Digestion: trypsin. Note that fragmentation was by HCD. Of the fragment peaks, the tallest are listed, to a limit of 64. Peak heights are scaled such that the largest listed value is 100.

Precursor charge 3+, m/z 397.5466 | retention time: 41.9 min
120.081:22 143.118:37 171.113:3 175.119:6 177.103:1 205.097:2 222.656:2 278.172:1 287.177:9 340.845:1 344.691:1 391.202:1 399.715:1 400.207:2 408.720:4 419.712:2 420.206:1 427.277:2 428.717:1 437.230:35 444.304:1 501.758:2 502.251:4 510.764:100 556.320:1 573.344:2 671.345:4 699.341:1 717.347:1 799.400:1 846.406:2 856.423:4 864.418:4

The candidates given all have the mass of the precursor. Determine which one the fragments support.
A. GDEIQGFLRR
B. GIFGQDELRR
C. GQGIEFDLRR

Candidate B. Matching b and y ions: 3 for A, 10 for B and 3 for C.

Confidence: high, 99%
Fragment ions:
- 120.081: F immonium
- 143.118: a2
- 171.113: b2
- 175.119: y1
- 177.103: int FG-CO
- 205.097: int FG
- 222.656: y3++
- 278.172: y4-H2O++
- 287.177: y4++
- 340.845: y8+++
- 344.691: y5++
- 399.715: y6-H2O++
- 400.207: y6-NH3++
- 408.720: y6++
- 427.277: y3-NH3
- 428.717: y7-NH3++
- 437.230: y7++
- 444.304: y3
- 501.758: y8-H2O++
- 502.251: y8-NH3++
- 510.764: y8++
- 556.320: y4-NH3
- 573.344: y4
- 671.345: y5-NH3
- 799.400: y6-NH3
- 856.423: y7-NH3